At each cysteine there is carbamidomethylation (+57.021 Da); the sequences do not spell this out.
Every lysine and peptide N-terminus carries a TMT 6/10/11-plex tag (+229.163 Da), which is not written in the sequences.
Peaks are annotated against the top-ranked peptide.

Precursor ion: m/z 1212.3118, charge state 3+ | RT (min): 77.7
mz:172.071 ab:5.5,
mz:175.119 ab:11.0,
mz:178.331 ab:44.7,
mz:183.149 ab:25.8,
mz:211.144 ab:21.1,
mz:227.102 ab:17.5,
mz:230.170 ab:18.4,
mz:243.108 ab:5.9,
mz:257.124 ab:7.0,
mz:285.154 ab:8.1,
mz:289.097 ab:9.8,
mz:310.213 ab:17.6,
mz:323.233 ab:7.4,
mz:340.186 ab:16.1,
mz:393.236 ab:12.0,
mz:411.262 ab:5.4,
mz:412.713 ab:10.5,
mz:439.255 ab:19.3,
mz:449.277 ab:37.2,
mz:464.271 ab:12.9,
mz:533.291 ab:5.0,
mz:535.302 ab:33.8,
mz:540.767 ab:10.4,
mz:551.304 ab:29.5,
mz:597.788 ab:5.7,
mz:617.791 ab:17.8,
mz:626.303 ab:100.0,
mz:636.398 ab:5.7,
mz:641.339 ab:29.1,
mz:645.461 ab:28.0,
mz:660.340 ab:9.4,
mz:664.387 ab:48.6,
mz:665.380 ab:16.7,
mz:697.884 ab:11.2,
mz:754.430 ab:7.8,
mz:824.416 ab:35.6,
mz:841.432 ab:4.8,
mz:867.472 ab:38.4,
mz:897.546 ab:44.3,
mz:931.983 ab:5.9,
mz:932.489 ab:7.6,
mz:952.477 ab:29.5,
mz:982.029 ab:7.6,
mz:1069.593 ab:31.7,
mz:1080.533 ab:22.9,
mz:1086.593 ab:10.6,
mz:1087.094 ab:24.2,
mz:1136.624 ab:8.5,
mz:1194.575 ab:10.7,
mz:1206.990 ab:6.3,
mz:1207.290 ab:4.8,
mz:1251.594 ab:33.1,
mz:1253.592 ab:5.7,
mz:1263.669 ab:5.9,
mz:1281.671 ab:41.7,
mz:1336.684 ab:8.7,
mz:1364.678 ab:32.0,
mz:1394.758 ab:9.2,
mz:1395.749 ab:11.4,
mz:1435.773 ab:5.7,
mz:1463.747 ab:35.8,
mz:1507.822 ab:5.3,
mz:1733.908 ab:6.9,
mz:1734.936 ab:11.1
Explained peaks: int NG 172.071, y(1) 175.119, int PI-CO 183.149, int PI 211.144, int EP 227.102, intact tag 230.170, int QN 243.108, int QQ 257.124, int NGI 285.154, int CQ 289.097, int IVP 310.213, y(3)^2 323.233, int PEI 340.186, b(1) 393.236, int PIVE 439.255, y(5)^2 449.277, b(2) 464.271, b(3)-H2O 533.291, y(7)^2 535.302, b(3) 551.304, y(9)^2 641.339, y(3) 645.461, b(4) 664.387, y(10)^2 697.884, y(11)^2 754.430, b(5) 824.416, y(13)^2 867.472, y(5) 897.546, y(14)^2 931.983, y(14)^2+i 932.489, b(6) 952.477, y(7) 1069.593, b(7) 1080.533, y(17)^2 1086.593, y(17)^2+i 1087.094, b(8) 1194.575, b(9) 1251.594, y(9)-H2O 1263.669, y(9) 1281.671, a(10) 1336.684, b(10) 1364.678, y(10) 1394.758, b(11) 1463.747
Call: YASICQQNGIVPIVEPEILPDGDHDLKR
Reliability: 0.99
PTMs: only the fixed ones
Elemental formula: C155[13C]8H262N40[15N]2O49S
Theoretical neutral mass: 3633.9231 Da
Explained intensity: 74%
Cleavages seen: 20 of 27
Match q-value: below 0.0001
Measured neutral mass: 3633.914 Da

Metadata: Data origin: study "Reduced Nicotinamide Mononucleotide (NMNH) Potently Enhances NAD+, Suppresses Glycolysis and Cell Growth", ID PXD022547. The sample is from Homo sapiens. The digesting enzyme was trypsin. Instrument: Orbitrap Fusion Lumos; fragmentation: HCD.